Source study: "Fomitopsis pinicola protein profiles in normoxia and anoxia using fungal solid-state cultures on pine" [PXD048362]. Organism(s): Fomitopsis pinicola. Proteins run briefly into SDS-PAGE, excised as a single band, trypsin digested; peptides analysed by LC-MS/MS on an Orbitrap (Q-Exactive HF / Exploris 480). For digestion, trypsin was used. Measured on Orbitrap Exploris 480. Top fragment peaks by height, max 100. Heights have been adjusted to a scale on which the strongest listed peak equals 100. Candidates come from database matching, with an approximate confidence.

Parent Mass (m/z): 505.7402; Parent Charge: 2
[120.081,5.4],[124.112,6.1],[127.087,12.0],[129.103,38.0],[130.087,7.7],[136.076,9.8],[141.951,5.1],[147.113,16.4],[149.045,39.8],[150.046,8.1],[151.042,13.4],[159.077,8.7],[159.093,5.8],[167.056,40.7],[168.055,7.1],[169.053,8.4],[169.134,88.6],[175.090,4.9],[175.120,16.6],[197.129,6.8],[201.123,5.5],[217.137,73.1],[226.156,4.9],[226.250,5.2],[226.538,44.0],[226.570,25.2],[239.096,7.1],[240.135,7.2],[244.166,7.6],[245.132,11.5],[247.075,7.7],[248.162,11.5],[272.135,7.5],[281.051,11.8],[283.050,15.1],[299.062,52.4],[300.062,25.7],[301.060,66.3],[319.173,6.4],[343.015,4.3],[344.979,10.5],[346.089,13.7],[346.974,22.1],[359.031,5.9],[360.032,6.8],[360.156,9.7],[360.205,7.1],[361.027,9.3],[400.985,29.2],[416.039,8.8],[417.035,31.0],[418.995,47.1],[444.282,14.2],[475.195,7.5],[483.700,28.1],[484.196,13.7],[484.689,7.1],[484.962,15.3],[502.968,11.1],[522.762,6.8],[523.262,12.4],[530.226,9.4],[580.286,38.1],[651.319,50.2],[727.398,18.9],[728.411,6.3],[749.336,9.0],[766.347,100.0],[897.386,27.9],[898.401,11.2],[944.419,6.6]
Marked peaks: y1 = 175.12; y3 = 360.21; y4 = 523.26; y5 = 580.29; y6 = 651.32; y7 = 766.35; y8 = 897.39; b2 = 245.13; b3 = 360.16; y2-NH3 = 272.14; y7-NH3 = 749.34; a2 = 217.14; Imm-Y = 136.08
Rank 1: LMDAGYANR (firm)
Mods: none; Calculated mass: 1009.4651 Da; Cleavages seen: 7 of 8; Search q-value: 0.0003; Observed mass: 1009.466 Da; Order not fixed by the main ion series: A7-N8